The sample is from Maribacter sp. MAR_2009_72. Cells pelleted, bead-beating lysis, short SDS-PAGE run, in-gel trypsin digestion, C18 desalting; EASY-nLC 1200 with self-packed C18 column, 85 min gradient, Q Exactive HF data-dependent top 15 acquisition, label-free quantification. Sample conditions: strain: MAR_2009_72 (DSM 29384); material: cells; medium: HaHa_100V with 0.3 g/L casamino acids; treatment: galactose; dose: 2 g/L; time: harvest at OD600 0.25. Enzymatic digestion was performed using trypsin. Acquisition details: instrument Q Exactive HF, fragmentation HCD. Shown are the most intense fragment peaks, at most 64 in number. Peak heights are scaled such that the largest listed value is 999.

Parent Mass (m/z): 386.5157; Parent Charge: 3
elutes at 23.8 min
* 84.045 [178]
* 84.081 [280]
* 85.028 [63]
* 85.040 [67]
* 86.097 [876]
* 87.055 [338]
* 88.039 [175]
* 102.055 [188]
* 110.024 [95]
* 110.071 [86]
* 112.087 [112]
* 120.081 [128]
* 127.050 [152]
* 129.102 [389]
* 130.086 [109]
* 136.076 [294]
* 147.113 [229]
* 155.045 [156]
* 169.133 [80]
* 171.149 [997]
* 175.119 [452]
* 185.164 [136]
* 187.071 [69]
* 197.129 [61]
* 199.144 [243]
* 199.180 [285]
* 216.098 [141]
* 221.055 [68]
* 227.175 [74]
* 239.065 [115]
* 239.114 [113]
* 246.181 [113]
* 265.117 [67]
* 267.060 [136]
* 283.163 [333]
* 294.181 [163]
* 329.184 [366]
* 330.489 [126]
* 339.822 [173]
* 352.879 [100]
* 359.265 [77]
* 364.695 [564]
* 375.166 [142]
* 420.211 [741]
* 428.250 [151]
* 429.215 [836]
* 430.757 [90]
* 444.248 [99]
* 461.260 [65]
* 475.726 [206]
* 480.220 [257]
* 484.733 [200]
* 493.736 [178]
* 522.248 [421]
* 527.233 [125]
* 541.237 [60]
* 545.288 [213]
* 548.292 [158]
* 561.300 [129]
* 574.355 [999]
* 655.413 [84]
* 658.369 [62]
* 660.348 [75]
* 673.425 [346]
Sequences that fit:
* NGEEYSFRR: high
Modifications: none
Chemical formula: C49H72N16O17
Monoisotopic mass: 1156.5261 Da
Precursor error: -0.7 ppm
Explained intensity: 37%
Cleavages seen: 6 of 8
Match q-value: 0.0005
Protein match: TonB-dependent receptor (CJ263_09455, A0A223V4V0)
Position in protein: 347-355
Measured neutral mass: 1156.525 Da
Residues whose order the peaks leave open: S6-R8
Annotated peaks:
84.045: immonium E-18
87.055: a1
102.055: immonium E
112.087: immonium R-17
120.081: immonium F
136.076: immonium Y
155.045: b2-17
175.119: y1
283.163: y4^2
364.695: y5^2
420.211: y6-18^2
429.215: y6^2
461.260: y3-17
484.733: y7-18^2
493.736: y7^2
522.248: y8^2
548.292: y4-17